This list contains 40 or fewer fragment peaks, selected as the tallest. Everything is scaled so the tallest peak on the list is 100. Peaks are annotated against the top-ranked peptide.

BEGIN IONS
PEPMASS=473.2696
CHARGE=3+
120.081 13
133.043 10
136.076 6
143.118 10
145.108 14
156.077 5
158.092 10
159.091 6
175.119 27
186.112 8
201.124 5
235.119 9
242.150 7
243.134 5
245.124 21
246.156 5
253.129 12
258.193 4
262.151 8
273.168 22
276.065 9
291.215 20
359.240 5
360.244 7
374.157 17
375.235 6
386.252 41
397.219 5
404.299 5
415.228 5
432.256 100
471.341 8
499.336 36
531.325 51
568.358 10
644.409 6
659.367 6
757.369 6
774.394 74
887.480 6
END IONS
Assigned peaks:
175.119,y(1) +R
262.151,y(2) +S
375.235,y(3) +I
432.256,y(4) +G
531.325,y(5) +V
644.409,y(6) +L
273.168,b(1) +[iTRAQ4plex]-Q
386.252,b(2) +L
499.336,b(3) +L
659.367,b(4) +C[Carbamidomethyl]
774.394,b(5) +D
887.480,b(6) +L
158.092,y(1)-NH3
245.124,y(2)-NH3
415.228,y(4)-NH3
757.369,b(5)-NH3
471.341,a(3)
201.124,IS internal
276.065,C[Carbamidomethyl]D internal
133.043,imm(C(cam))
145.108,intact tag
Putative peptide: [iTRAQ4plex]-QLLC[Carbamidomethyl]DLVGISR - 0.99
Monoisotopic mass: 1416.7881 Da | Mass error: -0.8 ppm | Share of listed intensity explained: 75% | Cleavages seen: 10 of 10 | Protein: Alpha-aminoadipic semialdehyde synthase, mitochondrial (Aass, Q99K67) | Residues: 762-772 | Protein's organism: Mus musculus | Order not fixed by the main ion series: none

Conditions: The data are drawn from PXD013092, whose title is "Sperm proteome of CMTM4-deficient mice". The sample comes from Mus musculus. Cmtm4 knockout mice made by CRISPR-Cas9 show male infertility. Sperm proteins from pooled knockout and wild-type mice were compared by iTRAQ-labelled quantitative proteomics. Conditions of this sample: material: sperm; itraq mix: Cmtm4 knockout and wild type. Proteolytic enzyme: trypsin. Which instrument? Q Exactive.